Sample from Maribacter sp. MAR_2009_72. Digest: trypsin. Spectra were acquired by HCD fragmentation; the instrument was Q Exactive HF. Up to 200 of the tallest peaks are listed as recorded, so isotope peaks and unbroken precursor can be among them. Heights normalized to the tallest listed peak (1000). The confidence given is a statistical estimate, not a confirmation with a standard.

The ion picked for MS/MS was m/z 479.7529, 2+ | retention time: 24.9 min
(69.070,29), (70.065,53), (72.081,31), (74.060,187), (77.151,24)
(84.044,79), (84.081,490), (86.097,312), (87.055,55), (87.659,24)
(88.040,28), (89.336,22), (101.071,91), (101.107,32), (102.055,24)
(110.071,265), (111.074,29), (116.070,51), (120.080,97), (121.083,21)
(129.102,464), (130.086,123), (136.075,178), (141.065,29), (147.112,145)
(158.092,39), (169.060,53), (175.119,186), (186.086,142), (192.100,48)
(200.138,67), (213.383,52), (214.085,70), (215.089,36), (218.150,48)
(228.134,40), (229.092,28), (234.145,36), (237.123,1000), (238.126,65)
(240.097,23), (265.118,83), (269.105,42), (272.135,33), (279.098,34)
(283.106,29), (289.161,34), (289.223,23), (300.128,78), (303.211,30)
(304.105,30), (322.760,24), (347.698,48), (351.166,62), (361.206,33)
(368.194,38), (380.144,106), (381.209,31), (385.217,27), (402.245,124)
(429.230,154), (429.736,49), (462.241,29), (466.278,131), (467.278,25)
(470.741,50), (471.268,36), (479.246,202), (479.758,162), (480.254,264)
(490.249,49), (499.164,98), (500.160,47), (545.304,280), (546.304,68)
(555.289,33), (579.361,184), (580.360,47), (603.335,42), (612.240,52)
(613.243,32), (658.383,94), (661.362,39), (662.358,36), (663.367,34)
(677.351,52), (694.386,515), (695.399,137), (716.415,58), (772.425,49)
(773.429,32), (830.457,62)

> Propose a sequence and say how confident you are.
  TYDLYKR (99%)

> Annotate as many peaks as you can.
* 237.123 = a2
* 694.386 = y5
* 84.081 = imm. K-NH3
* 86.097 = imm. L/I
* 74.060 = a1
* 175.119 = y1
* 579.361 = y4
* 136.075 = imm. Y
* 429.230 = y6++
* 466.278 = y3
* 380.144 = b3
* 265.118 = b2
* 238.126 = a2 13C
* 470.741 = precursor-H2O++
* 429.736 = y6++ 13C
* 347.698 = y5++
* 580.360 = y4 13C
* 158.092 = y1-NH3
* 279.098 = internal YD
* 101.107 = imm. K
* 303.211 = y2
* 88.040 = imm. D
* 467.278 = y3 13C

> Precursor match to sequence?
Calculation gives m/z 479.7533, hence an error of -0.8 ppm.

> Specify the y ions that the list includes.
y1, y2, y3, y4, y5 and y6.